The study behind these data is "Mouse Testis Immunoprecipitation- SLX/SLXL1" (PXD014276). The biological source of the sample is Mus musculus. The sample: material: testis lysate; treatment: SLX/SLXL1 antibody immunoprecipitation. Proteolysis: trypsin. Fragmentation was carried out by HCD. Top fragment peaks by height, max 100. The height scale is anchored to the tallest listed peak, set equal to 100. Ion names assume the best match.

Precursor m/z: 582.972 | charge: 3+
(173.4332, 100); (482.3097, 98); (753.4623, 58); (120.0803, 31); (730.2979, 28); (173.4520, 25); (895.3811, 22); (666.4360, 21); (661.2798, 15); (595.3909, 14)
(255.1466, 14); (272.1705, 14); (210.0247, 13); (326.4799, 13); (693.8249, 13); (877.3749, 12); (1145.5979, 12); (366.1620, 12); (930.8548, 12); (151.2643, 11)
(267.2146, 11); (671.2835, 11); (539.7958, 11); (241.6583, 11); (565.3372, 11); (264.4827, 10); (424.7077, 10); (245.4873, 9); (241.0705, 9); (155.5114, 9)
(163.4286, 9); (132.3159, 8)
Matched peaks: 272.1705 is y2+ +PR, 482.3097 is y4+ +PL, 241.6583 is y4++, 595.3909 is y5+ +I, 666.4360 is y6+ +A, 753.4623 is y7+ +S, 661.2798 is b5+, 895.3811 is b7+ +SF, 255.1466 is y2-NH3+, 730.2979 is b6-H2O+, 877.3749 is b7-H2O+, 120.0803 is imm(F)
Candidate sequences:
- HC[Carbamidomethyl]TVYSFVSAIPLPR: 99%
Modifications: carbamidomethylation on C2
Elemental formula: C80H123N21O21S
Theoretical neutral mass: 1745.8923 Da
Explained intensity: 51%
Bonds covered: 7 of 14
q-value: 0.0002
Residues the ladder does not order: H1-Y5, S6-F7, P12-L13, P14-R15